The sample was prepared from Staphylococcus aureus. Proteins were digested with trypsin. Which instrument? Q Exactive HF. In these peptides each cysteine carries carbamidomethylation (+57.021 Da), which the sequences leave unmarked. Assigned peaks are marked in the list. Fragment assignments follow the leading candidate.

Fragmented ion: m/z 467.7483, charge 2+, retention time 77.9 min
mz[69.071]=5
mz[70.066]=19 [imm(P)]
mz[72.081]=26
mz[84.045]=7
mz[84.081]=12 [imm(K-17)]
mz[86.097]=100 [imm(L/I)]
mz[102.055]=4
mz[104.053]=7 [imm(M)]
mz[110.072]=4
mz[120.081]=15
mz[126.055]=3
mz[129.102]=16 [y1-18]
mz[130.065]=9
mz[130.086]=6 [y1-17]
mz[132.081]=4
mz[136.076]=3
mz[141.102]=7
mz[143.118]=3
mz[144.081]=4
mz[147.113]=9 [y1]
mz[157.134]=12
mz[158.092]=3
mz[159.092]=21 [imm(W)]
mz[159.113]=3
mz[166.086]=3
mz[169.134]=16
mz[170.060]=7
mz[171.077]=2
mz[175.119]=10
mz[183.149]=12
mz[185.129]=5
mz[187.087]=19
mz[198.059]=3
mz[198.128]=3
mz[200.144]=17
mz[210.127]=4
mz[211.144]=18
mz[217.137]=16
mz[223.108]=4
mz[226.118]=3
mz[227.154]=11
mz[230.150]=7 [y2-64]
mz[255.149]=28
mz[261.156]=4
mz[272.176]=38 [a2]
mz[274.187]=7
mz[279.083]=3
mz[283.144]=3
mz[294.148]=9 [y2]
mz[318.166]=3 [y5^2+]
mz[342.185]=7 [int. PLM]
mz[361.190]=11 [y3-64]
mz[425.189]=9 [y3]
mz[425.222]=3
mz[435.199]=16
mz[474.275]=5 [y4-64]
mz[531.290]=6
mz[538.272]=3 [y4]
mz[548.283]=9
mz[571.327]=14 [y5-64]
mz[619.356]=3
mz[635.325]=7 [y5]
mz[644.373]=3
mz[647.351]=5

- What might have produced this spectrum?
  WIPLMM(+15.99)K
Conf.: 0.95
Not ruled out: nothing close

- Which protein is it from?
  Probable malate:quinone oxidoreductase 2 (mqo2, P65424), residues 156 to 162.

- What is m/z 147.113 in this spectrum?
  Peak m/z 147.113 -> y1: the last residue (K), charge 1+.

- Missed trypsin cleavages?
  Zero.

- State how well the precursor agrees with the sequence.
  Calculated m/z: 467.7481; error: +0.5 ppm.